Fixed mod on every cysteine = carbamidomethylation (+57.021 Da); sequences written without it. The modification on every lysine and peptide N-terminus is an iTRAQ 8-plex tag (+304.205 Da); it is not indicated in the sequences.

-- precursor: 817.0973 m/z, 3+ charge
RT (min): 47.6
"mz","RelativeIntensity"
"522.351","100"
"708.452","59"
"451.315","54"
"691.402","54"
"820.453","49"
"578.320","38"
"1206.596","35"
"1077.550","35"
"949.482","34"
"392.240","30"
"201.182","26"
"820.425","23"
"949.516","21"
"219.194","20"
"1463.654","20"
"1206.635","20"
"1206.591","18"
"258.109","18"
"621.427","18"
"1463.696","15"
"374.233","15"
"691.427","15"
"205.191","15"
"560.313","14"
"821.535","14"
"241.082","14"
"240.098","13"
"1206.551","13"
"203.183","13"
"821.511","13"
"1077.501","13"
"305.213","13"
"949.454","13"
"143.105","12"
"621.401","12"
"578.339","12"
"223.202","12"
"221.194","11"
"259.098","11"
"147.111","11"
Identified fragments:
y1 +K	451.315
y2 +A	522.351
y3 +V	621.427
y4 +S	708.452
y5 +L	821.535
b1 +S	392.240
b2 +W	578.320
b3 +I	691.402
b4 +E	820.453
b5 +E	949.482
b6 +Q	1077.550
b7 +E	1206.596
y4-NH3	691.427
b2-H2O	560.313
b10-H2O	1463.696
internal EQ-H2O	240.098
internal EQ	258.109
whole tag	305.213
Peptide: SWIEEQEMGSFLSVAK [0.99]
Formula: C96[13C]14H173N25[15N]2O33S; Mass error: -4.9 ppm; From protein: Cytosol aminopeptidase (LAP3, A0ABI7ZES9); Organism: Felis catus; Order not fixed by the main ion series: M8-F11

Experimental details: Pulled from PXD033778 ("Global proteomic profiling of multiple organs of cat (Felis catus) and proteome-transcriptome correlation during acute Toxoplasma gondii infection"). The sample comes from Felis catus. Recorded for this sample: time: 7 days post-infection. Digestion protease: trypsin. Tandem mass spectra were obtained on TripleTOF 5600.